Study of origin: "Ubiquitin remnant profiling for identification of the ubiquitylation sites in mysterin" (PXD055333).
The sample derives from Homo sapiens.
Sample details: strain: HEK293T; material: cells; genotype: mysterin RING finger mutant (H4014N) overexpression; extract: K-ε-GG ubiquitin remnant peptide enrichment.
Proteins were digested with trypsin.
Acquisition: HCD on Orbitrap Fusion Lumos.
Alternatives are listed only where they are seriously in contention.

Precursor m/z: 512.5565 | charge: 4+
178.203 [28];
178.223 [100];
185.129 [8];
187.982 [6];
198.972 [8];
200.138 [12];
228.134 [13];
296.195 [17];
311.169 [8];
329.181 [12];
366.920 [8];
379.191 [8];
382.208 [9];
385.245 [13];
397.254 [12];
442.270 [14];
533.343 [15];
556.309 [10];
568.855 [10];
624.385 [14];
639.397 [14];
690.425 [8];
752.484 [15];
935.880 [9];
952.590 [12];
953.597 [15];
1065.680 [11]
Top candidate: ITNININQALSILK[GG]HLK
Posterior probability: 98%
PTMs: a diglycine remnant of ubiquitin on K14
Share of listed intensity explained: 43%
Backbone bonds with an ion: 9 of 16
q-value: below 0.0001
Protein: Kinetochore-associated protein 1 (KNTC1, P50748)
Position in protein: 1544-1560
Protein's organism: Homo sapiens
Neutral mass: 2046.197 Da
Assignments: b3-H2O at 311.169; b3 at 329.181; internal-ALSI at 385.245; y3 at 397.254; b4 at 442.270; y8^2+ at 533.343; b5 at 556.309; y9^2+ at 568.855; y10-NH3^2+ at 624.385; y4 at 639.397; y5 at 752.484; y7 at 952.590; y7 M+1 at 953.597; y8 at 1065.680